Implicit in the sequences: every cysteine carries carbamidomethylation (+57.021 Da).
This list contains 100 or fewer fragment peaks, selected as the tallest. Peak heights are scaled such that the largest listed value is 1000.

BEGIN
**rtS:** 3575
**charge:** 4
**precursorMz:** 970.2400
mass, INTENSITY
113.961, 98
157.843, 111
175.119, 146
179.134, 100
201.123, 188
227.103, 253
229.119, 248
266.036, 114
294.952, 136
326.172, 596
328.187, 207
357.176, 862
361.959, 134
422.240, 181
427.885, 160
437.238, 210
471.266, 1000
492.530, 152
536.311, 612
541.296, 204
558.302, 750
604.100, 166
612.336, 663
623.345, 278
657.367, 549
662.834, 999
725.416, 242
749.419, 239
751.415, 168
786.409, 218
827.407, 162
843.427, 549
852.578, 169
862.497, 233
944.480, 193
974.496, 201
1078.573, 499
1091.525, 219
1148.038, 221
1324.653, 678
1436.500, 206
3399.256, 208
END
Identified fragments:
ion	m/z
y4	471.266
y12²⁺	662.834
y5	558.302
y12	1324.653
internal PLPEV	536.311
internal PEV	326.172
y8	843.427
y6	657.367
b10	1078.573
internal EP	227.103
b2	229.119
b7	749.419
b8	862.497
y7	786.409
internal PLPE	437.238
b3	328.187
y9	944.480
a2	201.123
internal VPPQ	422.240
y1	175.119
Sequences that fit:
1. EVVPPQVLSEPN[Deamidated]EEAGAALSPLPEVPPWTGEVSPAQR | 75%
2. EVVPPQVLSEPNEEAGAALSPLPEVPPWTGEVSPAQR as its M+1 isotope | 15%
A deamidated peptide is hard to tell from a heavier isotope of the unmodified one.
Protein: Natriuretic peptides A (NPPA, P01160) | Location: 56-92 | Taxon: Homo sapiens | Observed mass: 3876.931 Da

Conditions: Sample source (organism): Homo sapiens. Fragmentation = HCD.